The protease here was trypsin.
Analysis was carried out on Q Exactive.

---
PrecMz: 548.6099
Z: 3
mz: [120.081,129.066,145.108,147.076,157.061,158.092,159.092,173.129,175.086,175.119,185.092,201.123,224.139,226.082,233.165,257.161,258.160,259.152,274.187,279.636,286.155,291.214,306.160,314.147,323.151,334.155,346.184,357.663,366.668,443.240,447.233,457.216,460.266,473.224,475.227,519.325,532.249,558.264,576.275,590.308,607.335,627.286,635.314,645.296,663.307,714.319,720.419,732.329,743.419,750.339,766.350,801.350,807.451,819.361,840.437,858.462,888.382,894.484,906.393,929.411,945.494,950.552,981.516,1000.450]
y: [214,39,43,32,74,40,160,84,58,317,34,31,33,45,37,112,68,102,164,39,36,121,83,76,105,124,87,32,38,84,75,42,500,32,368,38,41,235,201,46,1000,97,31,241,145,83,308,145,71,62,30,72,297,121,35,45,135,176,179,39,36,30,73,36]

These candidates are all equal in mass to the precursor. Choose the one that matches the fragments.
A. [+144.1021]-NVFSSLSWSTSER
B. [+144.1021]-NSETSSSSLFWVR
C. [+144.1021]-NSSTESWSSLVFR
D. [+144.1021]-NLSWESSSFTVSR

Option B.

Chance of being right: 99%
Annotation:
| m/z | ion |
|---|---|
| 175.119 | y1 |
| 274.187 | y2 |
| 460.266 | y3 |
| 607.335 | y4 |
| 720.419 | y5 |
| 807.451 | y6 |
| 894.484 | y7 |
| 981.516 | y8 |
| 259.152 | b1 |
| 346.184 | b2 |
| 475.227 | b3 |
| 576.275 | b4 |
| 663.307 | b5 |
| 750.339 | b6 |
| 158.092 | y1-NH3 |
| 257.161 | y2-NH3 |
| 443.240 | y3-NH3 |
| 590.308 | y4-NH3 |
| 457.216 | b3-H2O |
| 558.264 | b4-H2O |
| 645.296 | b5-H2O |
| 732.329 | b6-H2O |
| 819.361 | b7-H2O |
| 906.393 | b8-H2O |
| 447.233 | a3 |
| 635.314 | a5 |
| 173.129 | internal SL-CO |
| 201.123 | internal SL |
| 258.160 | internal WV-CO |
| 286.155 | internal WV |
| 306.160 | internal FW-CO |
| 334.155 | internal FW |
| 120.081 | immonium F |
| 159.092 | immonium W |
| 145.108 | cleaved tag |